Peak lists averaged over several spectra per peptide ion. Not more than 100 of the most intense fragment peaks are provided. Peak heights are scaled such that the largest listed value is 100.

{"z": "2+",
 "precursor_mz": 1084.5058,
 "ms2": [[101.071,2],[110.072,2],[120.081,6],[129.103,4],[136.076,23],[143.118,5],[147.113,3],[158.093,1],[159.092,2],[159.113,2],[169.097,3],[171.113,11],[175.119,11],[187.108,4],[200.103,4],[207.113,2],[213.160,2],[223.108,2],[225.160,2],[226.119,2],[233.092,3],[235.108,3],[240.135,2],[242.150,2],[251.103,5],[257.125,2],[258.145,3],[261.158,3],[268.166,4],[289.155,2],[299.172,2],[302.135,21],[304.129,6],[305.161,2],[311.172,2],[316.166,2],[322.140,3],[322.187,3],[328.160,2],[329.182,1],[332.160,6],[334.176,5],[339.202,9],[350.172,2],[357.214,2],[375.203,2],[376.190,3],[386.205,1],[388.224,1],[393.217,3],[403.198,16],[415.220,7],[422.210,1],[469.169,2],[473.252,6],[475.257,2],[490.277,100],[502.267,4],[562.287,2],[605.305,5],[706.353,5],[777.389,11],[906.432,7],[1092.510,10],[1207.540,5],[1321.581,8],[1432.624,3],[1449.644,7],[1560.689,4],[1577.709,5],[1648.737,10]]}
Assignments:
  175.119 y1+ +R
  322.187 y2+ +F
  490.277 y4+ +PA
  605.305 y5+ +D
  706.353 y6+ +T
  777.389 y7+ +A
  906.432 y8+ +E
  1092.510 y9+ +W
  1207.540 y10+ +D
  1321.581 y11+ +N
  1449.644 y12+ +Q
  1577.709 y13+ +Q
  1648.737 y14+ +A
  171.113 b2+ +VA
  334.176 b3+ +Y
  158.093 y1-NH3+
  305.161 y2-NH3+
  473.252 y4-NH3+
  1432.624 y12-NH3+
  316.166 b3-H2O+
  403.198 b4-H2O+
  502.267 b5-H2O+
  143.118 a2+
  159.113 internal-SV-CO
  169.097 internal-PA
  187.108 internal-SV
  200.103 internal-AQ
  207.113 internal-AY-CO
  223.108 internal-YS-CO
  233.092 internal-YS-H2O
  235.108 internal-AY
  240.135 internal-SVA-H2O
  251.103 internal-YS
  257.125 internal-QQ
  258.145 internal-SVA
  299.172 internal-VAQ
  302.135 internal-EAT
  304.129 internal-AYS-H2O
  322.140 internal-AYS
  328.160 internal-AQQ
  332.160 internal-YSV-H2O
  350.172 internal-YSV
  386.205 internal-SVAQ
  101.071 immonium Q
  120.081 immonium F
  136.076 immonium Y
  159.092 immonium W
Peptide call: VAYSVAQQNDWEATDPAFR 99%
Molecular formula: C96H138N26O32 | Intensity explained: 84% | Cleavages seen: 15 of 18 | From protein: Maltoporin (lamB, P02943) | Protein positions: 89-107

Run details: Material from Escherichia coli was analysed. The method of fragmentation was HCD.